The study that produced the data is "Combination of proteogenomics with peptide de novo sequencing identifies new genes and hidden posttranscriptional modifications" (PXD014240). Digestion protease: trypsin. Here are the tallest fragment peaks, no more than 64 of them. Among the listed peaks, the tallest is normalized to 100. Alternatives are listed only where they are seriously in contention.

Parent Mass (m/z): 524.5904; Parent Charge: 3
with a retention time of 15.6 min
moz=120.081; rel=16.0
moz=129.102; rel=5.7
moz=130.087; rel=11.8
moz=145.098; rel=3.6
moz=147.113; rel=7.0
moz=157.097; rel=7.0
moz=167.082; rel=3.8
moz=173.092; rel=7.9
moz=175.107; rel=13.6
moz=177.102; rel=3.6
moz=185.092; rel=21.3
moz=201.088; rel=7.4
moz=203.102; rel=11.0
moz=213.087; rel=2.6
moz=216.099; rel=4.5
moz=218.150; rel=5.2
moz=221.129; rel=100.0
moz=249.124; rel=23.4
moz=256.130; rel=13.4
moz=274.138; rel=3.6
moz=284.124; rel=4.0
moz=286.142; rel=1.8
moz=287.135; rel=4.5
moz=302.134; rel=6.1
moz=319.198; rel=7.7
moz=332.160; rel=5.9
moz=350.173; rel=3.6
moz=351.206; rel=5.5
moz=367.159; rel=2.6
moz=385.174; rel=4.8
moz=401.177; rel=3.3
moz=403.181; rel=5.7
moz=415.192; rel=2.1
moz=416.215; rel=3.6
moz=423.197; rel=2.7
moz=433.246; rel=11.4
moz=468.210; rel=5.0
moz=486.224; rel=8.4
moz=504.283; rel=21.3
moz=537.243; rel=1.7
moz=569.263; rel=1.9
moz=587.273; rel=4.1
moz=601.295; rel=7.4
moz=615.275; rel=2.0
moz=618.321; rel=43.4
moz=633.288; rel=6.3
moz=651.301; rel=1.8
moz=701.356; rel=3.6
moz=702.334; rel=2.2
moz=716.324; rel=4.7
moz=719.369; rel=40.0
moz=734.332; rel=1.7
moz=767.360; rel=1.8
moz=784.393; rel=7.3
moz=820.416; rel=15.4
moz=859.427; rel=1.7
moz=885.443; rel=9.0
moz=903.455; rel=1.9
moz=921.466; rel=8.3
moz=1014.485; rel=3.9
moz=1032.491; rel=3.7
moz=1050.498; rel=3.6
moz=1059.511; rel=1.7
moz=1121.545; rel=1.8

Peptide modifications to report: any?
No, there is none to report.

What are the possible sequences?
- TFTTAETTTNANTAK | 0.99

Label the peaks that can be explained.
147.11 y1; 218.15 y2; 319.20 y3; 504.28 y5; 618.32 y6; 719.37 y7; 820.42 y8; 921.47 y9; 1121.55 y11; 249.12 b2; 350.17 b3; 651.30 b6; 129.10 y1-18; 130.09 y1-17; 416.22 y4-17; 601.30 y6-17; 701.36 y7-18; 903.46 y9-18; 1032.49 y10-18; 332.16 b3-18; 633.29 b6-18; 734.33 b7-18; 221.13 a2; 145.10 internal-TA-28; 173.09 internal-TA; 175.11 internal-TT-28; 185.09 internal-TT-18; 201.09 internal-AE; 203.10 internal-TT; 216.10 internal-TN; 256.13 internal-TTA-18; 274.14 internal-TTA; 284.12 internal-TAE-18; 287.14 internal-TNA; 302.13 internal-TAE; 401.18 internal-TNAN; 403.18 internal-TTAE; 120.08 F immonium